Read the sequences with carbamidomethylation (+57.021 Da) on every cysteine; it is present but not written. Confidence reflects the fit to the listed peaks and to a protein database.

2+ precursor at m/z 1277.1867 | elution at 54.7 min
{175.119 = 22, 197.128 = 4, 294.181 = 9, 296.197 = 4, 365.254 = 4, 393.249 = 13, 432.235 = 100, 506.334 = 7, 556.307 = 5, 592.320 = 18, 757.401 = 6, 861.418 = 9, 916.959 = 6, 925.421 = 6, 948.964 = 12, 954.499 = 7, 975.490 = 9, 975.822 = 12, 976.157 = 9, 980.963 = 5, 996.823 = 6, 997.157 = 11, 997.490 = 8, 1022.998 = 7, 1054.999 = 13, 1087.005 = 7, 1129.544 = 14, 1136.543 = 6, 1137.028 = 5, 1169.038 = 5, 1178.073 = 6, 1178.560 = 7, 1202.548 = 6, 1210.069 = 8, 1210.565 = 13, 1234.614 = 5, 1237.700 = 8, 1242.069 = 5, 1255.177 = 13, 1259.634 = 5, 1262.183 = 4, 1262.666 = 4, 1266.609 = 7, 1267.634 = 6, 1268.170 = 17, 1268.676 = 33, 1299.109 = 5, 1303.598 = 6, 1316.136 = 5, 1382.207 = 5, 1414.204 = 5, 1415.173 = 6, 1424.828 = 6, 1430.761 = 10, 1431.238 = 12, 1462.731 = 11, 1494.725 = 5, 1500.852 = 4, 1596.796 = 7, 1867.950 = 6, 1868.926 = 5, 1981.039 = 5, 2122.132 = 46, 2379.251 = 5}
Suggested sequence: LSQQVLGTLGTVARPSGMPIDAWR
Match confidence: 60%
Competing matches: something unlisted - 40%
Observed mass: 2552.359 Da
Peak identities:
432.24 → y3
2122.13 → b21
1268.68 → p-17^2
175.12 → y1
1268.17 → p-18^2
1129.54 → y10
1596.80 → y15-17
1424.83 → b14
1867.95 → y18-17
1267.63 → y11-18
757.40 → y6
2379.25 → b23
556.31 → b5
1981.04 → y19-17

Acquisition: The biological source of the sample is Frankia alni ACN14a. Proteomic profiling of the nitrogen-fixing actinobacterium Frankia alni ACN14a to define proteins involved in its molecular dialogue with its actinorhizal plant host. Sample details: strain: ACN14a. Proteins were subjected to digestion with trypsin. Spectrometer: Q Exactive.